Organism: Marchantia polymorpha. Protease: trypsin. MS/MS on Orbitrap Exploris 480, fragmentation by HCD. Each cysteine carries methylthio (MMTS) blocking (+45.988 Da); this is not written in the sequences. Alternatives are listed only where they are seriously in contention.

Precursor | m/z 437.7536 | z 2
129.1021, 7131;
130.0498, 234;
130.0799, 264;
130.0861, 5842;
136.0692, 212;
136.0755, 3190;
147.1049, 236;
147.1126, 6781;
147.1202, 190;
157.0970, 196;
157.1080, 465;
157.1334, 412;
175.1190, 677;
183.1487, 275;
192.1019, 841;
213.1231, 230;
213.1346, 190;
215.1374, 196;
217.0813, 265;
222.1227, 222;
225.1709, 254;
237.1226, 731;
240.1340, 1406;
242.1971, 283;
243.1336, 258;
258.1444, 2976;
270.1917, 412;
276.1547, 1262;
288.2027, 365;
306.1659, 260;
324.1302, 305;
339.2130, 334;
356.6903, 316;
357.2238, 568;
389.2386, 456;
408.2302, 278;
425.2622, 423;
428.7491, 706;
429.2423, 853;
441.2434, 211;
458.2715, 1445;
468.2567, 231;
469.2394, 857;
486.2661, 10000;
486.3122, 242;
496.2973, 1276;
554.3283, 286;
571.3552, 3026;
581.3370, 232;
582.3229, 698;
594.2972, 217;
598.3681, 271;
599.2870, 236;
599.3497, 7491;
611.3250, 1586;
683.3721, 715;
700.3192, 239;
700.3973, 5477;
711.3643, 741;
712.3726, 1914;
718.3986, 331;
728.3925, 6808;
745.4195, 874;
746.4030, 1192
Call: RISELEK
Confidence: fairly confident
Competing matches: none close
PTMs: none
Formula: C37H67N11O13
Precursor mass error: +0.8 ppm
Share of listed intensity explained: 75%
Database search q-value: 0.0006
Observed mass: 873.493 Da
Order not shown by the fragments: none
Peak assignments:
129.10  y1-H2O
130.09  y1-NH3
147.11  y1
215.14  int(EL-CO)
217.08  int(SE)
242.20  a2
243.13  int(EL)
258.14  y2-H2O
270.19  b2
276.15  y2
339.21  b3-H2O
357.22  b3
389.24  y3
428.75  p-H2O++
429.24  p-NH3++
458.27  a4
468.26  b4-H2O
469.24  b4-NH3
486.27  b4
571.36  a5
581.34  b5-H2O
582.32  b5-NH3
599.35  b5
700.40  a6
711.36  b6-NH3
718.40  y6
728.39  b6